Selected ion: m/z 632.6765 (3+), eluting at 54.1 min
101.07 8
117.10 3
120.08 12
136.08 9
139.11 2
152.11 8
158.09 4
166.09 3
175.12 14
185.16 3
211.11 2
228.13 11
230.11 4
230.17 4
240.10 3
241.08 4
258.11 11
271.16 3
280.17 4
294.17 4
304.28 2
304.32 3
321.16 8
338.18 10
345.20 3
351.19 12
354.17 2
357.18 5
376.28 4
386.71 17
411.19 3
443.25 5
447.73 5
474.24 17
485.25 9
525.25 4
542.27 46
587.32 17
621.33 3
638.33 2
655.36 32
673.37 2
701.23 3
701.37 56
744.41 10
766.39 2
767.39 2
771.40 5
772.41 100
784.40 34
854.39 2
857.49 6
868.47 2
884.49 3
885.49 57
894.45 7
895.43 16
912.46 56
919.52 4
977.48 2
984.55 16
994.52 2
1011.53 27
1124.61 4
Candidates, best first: {"(tmt)-DEINALVQELGFYR": "99%"}
Chemical formula: C83[13C]4H135N20[15N]O26 | Theoretical neutral mass: 1894.9992 Da | Mass error: +4.5 ppm | Intensity explained: 85% | Cleavages seen: 13 of 13 | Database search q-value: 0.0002
What each peak is:
101.07	Q immonium
120.08	F immonium
136.08	Y immonium
158.09	y1-NH3
175.12	y1
228.13	int. IN
230.11	int. QE-CO
230.17	cleaved tag
240.10	int. QE-H2O
258.11	int. QE
321.16	y2-NH3
338.18	y2
345.20	b1
357.18	int. EIN
447.73	y7-H2O++
474.24	b2
485.25	y3
525.25	y4-NH3
542.27	y4
587.32	b3
638.33	y5-NH3
655.36	y5
673.37	a4
701.37	b4
744.41	a5
766.39	y6-H2O
772.41	b5
784.40	y6
857.49	a6
868.47	b6-NH3
885.49	b6
894.45	y7-H2O
895.43	y7-NH3
912.46	y7
984.55	b7
1011.53	y8
1124.61	y9

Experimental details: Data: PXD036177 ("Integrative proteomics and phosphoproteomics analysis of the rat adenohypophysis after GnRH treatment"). Sample origin: Rattus norvegicus. The sample: material: adenohypophysis; multiplexed conditions: negative control and GnRH (gonadorelin) treated. The proteins had been digested by trypsin. Spectra were recorded on Q Exactive HF using HCD fragmentation.